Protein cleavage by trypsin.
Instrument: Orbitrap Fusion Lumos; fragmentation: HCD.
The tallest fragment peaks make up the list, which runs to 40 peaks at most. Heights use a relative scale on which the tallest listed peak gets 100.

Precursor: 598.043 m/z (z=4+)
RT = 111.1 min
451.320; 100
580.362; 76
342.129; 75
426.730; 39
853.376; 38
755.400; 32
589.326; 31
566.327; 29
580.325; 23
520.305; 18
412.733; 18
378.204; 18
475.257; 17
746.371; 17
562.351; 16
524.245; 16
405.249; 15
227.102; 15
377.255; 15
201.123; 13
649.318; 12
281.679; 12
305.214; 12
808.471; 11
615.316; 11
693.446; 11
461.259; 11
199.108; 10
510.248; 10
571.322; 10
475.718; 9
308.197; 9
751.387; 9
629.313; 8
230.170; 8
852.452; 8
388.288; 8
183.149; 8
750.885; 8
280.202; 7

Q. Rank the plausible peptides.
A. [TMTpro]-SQS[Phospho]PS[Phospho]PPPLPEDLEK[TMTpro]
P(correct): 98%

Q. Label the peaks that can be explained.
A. 451.320 [y1]; 580.362 [y2]; 342.129 [PED internal]; 853.376 [b5-H3PO4]; 589.326 [b3-H3PO4]; 520.305 [b2]; 562.351 [y2-H2O]; 405.249 [PPPL internal]; 649.318 [PPLPED internal]; 281.679 [y2-H2O^2]; 305.214 [intact tag]; 808.471 [y4]; 693.446 [y3]; 308.197 [PPL internal]